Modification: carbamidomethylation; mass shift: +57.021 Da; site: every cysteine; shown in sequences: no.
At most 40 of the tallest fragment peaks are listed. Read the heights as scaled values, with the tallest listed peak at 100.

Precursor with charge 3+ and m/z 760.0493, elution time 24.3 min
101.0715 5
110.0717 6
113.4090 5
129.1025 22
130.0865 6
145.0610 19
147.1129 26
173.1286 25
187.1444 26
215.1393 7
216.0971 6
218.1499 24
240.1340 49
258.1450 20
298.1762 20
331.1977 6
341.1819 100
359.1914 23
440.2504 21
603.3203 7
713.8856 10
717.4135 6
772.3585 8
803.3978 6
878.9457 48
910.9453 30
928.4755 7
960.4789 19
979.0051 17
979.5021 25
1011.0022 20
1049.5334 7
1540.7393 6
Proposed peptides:
* [+43.0058]-TITVSQDEGVRPSTTM[+15.9949]QGLAK	tentative, 40%
Explained peaks: 341.1819 (b(3)-H2O+) | 240.1340 (b(2)-H2O+) | 878.9457 (y(17)-CH4SO++) | 910.9453 (y(17)++) | 187.1444 (internal IT-CO) | 147.1129 (y(1)+) | 979.5021 (y(19)-CH4SO++ iso1) | 218.1499 (y(2)+) | 359.1914 (b(3)+) | 129.1025 (y(1)-H2O+) | 440.2504 (b(4)-H2O+) | 1011.0022 (y(19)++) | 258.1450 (b(2)+) | 145.0610 (b(1)+) | 960.4789 (y(18)++) | 979.0051 (y(19)-CH4SO++) | 928.4755 (y(18)-CH4SO++) | 215.1393 (internal IT) | 603.3203 (y(11)++) | 1049.5334 (y(10)+) | 130.0865 (y(1)-NH3+) | 216.0971 (internal SQ) | 331.1977 (a(3)+) | 803.3978 (y(15)++) | 101.0715 (immonium Q)

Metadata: This sample is of Mus musculus origin. Sample details: strain: NIH3T3; material: cell lysate; extract: biotinylated 20(S)-hydroxycholesterol probe pulldown. Digestion enzyme: trypsin. Method used for fragmentation: HCD.